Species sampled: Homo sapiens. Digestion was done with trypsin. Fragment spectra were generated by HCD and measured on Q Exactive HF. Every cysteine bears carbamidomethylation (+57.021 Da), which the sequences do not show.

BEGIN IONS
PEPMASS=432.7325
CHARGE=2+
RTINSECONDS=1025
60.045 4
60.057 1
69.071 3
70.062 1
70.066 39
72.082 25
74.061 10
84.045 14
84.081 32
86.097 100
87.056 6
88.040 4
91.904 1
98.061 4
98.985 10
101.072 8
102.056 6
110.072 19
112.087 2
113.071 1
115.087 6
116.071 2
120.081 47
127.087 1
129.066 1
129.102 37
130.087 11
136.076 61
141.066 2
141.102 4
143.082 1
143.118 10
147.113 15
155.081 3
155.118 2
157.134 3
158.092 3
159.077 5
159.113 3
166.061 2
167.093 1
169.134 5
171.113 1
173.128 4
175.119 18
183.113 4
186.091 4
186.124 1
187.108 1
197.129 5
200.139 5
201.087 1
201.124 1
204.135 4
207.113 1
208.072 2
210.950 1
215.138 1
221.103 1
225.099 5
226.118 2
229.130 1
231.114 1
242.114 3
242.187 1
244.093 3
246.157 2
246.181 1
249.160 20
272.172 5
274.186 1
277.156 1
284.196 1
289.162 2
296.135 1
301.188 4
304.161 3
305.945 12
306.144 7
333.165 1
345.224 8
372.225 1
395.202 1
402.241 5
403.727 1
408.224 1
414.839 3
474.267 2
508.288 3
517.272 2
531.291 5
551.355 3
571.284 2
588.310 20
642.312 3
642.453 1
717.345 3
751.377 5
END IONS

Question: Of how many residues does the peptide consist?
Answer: 7 residues long.

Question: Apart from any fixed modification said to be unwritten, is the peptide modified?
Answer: Negative.

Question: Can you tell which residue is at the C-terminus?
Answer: It is arginine (R).

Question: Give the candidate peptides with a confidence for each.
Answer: LYADLNR (prob. 99%)

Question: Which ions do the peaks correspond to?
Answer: 86.10: immonium L/I | 87.06: immonium N | 88.04: immonium D | 112.09: immonium R-NH3 | 136.08: immonium Y | 158.09: y1-NH3 | 175.12: y1 | 249.16: a2 | 277.16: b2 | 289.16: y2 | 402.24: y3 | 517.27: y4 | 571.28: y5-NH3 | 588.31: y5 | 751.38: y6